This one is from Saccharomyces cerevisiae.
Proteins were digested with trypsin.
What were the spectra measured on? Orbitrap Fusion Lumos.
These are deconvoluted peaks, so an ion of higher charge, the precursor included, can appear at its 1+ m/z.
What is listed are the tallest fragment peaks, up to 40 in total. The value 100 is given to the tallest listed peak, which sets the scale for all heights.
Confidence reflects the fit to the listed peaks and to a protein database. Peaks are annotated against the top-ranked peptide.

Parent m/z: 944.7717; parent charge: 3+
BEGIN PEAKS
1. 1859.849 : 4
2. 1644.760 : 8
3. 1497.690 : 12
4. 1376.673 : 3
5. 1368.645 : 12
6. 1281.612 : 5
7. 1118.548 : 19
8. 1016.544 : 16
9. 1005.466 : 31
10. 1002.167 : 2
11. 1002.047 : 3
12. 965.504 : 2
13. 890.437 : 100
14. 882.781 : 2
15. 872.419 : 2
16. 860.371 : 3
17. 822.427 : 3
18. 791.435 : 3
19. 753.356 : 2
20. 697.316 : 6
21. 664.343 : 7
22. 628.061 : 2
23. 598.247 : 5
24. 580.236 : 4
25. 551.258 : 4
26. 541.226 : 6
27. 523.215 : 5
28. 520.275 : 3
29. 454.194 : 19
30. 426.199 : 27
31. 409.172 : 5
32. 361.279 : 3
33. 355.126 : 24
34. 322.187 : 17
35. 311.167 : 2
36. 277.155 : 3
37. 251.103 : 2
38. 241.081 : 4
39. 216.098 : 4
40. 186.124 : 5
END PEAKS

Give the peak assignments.
m/z 322.187: y2
m/z 551.258: y4
m/z 664.343: y5
m/z 890.437: y7
m/z 1005.466: y8
m/z 1118.548: y9
m/z 1281.612: y10
m/z 1368.645: y11
m/z 1497.690: y12
m/z 1644.760: y13
m/z 1859.849: y15
m/z 241.081: b2
m/z 355.126: b3
m/z 454.194: b4
m/z 541.226: b5
m/z 598.247: b6
m/z 697.316: b7
m/z 872.419: y7-18
m/z 523.215: b5-18
m/z 580.236: b6-18
m/z 426.199: a4
m/z 216.098: internal SQ
m/z 251.103: internal SY
m/z 277.155: internal YL

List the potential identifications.
(pyro)-QENVSGVYLSQFESYIDPEINDFR, probability 0.99

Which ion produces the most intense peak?
The signal at m/z 890.437 is annotated y7: the last 7 residues (PEINDFR), charge 1+.